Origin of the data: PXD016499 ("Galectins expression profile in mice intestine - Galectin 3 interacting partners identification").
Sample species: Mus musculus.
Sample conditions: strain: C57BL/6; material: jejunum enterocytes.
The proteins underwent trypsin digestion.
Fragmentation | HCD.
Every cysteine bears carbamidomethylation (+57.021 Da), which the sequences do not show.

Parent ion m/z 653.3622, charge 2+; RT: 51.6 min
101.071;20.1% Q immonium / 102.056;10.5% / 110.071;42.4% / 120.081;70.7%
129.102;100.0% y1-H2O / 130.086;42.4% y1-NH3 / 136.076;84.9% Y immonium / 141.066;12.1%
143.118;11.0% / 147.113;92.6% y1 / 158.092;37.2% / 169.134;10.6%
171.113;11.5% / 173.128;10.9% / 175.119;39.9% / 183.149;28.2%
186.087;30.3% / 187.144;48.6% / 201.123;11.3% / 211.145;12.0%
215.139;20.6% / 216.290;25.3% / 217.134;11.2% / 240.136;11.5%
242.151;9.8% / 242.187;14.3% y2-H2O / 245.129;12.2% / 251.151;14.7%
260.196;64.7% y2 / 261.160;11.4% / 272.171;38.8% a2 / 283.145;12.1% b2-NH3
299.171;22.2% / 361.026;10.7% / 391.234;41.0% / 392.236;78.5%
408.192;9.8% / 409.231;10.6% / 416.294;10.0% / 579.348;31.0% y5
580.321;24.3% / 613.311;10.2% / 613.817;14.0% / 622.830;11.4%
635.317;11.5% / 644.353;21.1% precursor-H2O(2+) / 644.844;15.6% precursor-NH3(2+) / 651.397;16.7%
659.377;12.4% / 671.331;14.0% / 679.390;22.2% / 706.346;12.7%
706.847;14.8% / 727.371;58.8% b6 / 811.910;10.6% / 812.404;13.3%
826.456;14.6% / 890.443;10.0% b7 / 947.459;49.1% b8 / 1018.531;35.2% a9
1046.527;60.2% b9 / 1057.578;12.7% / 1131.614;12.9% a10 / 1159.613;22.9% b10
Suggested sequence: [Acetyl]-RTIAQDYGVLK (about even)